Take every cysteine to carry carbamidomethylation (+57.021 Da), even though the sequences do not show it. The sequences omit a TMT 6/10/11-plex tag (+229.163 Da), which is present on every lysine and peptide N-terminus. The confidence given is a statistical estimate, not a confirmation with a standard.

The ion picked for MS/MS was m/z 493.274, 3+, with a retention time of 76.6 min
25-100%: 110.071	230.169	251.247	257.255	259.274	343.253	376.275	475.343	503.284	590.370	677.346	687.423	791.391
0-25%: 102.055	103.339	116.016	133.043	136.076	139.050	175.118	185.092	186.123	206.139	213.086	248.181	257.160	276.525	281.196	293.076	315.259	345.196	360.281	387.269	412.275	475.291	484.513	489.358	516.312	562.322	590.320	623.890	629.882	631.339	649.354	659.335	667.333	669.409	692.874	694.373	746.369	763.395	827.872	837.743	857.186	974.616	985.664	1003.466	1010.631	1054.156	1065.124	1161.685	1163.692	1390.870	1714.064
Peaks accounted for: Imm-C(cam) (133.043) | int. PD-CO (185.092) | int. PD (213.086) | tag ion (230.169) | a1+ (315.259) | b1+ (343.253) | y1+ (376.275) | a2+ (475.291) | y2+ (475.343) | b2+ (503.284) | a3+ (562.322) | b3+ (590.320) | y3+ (590.370) | a4+ (649.354) | b4-H2O+ (659.335) | y4-H2O+ (669.409) | b4+ (677.346) | y4+ (687.423) | a5+ (763.395) | b5+ (791.391) | b7+ (1003.466)
Peptide call: ICSSNPDVK, firm
Molecular formula: C57[13C]8H110N14[15N]2O20S
Cleavages seen: 8 of 8
Source protein: Tubulin polymerization-promoting protein family member 3 (MGAL_10B070910, A0A8B6EIH5)
Protein positions: 110-118
Species: Mytilus galloprovincialis
Order not fixed by the main ion series: none

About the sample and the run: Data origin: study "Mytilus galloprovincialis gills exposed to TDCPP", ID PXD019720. Origin (species): Mytilus galloprovincialis. Sample details: run type: fraction series; material: gills; mixed conditions: control, solvent control (acetone) and TDCPP 10 µg/L at 7 and 28 days; extract: high pH reversed-phase peptide fraction; fraction: fraction 4. Proteins were proteolysed with trypsin. Acquired on LTQ Orbitrap Elite.